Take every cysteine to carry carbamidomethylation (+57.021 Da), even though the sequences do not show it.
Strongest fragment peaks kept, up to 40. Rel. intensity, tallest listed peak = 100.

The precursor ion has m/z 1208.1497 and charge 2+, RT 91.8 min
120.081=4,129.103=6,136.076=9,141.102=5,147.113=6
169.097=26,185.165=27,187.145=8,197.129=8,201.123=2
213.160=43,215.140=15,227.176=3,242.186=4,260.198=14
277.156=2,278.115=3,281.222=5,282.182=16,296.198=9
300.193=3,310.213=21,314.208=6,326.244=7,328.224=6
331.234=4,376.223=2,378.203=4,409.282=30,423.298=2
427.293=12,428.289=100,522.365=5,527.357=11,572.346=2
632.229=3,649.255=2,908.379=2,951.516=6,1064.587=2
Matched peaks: 120.081 F immonium; 129.103 y(1)-H2O+; 136.076 Y immonium; 141.102 internal-PA-CO; 147.113 y(1)+; 169.097 internal-PA; 185.165 a(2)+; 187.145 internal-LT-CO; 197.129 internal-VP; 201.123 internal-LS; 213.160 b(2)+; 215.140 internal-LT; 227.176 internal-LL; 242.186 y(2)-H2O+; 260.198 y(2)+; 277.156 internal-IY; 278.115 internal-YN; 282.182 internal-PAL; 310.213 internal-LLT-H2O; 314.208 y(3)-NH3+; 326.244 b(3)+; 328.224 internal-LLT; 331.234 y(3)+; 378.203 internal-TIY; 409.282 b(4)-H2O+; 427.293 b(4)+; 428.289 y(4)+; 522.365 b(5)-H2O+; 527.357 y(5)+; 951.516 y(9)+
Top hit: VLLTIYNSADNFLSSSYVPALK
ID confidence: highly likely, 90%
Mods: none | Formula: C112H175N25O34 | Theoretical neutral mass: 2414.2733 Da | Mass error: +4.8 ppm | Cleavages seen: 9 of 21 | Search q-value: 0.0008 | Protein match: Glucose/galactose-binding lipoprotein (HMPREF9195_01199, A0AA87NS62) | Position in protein: 327-348 | Observed mass: 2414.285 Da

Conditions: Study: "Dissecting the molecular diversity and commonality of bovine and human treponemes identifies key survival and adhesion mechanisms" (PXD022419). Sample conditions: organism: Treponema sp. T19; material: cell pellet. Enzymatic digestion was performed using trypsin. The instrument used was Q Exactive.